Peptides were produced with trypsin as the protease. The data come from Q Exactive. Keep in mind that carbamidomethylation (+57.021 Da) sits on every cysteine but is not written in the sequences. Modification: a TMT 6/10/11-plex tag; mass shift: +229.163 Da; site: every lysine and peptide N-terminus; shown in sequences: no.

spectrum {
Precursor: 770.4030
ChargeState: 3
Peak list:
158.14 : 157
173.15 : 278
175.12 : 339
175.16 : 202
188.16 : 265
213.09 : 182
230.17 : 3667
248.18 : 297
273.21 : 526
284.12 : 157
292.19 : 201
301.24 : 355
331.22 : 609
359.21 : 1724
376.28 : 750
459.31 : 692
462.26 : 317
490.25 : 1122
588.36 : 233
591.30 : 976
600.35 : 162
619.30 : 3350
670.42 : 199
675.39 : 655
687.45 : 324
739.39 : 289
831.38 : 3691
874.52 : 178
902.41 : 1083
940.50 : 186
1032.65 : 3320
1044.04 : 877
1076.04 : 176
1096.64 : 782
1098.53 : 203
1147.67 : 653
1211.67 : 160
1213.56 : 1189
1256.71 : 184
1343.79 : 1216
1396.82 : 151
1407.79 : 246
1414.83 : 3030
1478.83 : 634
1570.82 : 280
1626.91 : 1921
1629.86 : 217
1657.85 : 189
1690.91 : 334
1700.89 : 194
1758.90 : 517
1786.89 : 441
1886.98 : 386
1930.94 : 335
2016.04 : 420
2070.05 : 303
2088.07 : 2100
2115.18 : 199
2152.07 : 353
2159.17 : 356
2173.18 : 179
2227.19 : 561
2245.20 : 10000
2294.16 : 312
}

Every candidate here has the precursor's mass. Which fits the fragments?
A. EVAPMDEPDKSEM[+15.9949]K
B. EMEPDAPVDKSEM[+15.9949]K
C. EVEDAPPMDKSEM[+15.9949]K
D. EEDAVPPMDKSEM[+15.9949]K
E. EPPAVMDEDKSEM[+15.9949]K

B, namely EMEPDAPVDKSEM[+15.9949]K.

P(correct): 99%
Identified fragments: 376.28 y1, 739.39 y4, 1096.64 y5, 1211.67 y6, 1407.79 y8, 1478.83 y9, 1690.91 y11, 359.21 b1, 490.25 b2, 619.30 b3, 831.38 b5, 902.41 b6, 1098.53 b8, 1213.56 b9, 1570.82 b10, 1657.85 b11, 1786.89 b12, 459.31 y2-CH4SO, 588.36 y3-CH4SO, 675.39 y4-CH4SO, 1032.65 y5-CH4SO, 1147.67 y6-CH4SO, 1343.79 y8-CH4SO, 1414.83 y9-CH4SO, 1626.91 y11-CH4SO, 1886.98 y13-CH4SO, 331.22 a1, 462.26 a2, 591.30 a3, 1629.86 a11, 1758.90 a12, 284.12 PDA internal, 230.17 intact tag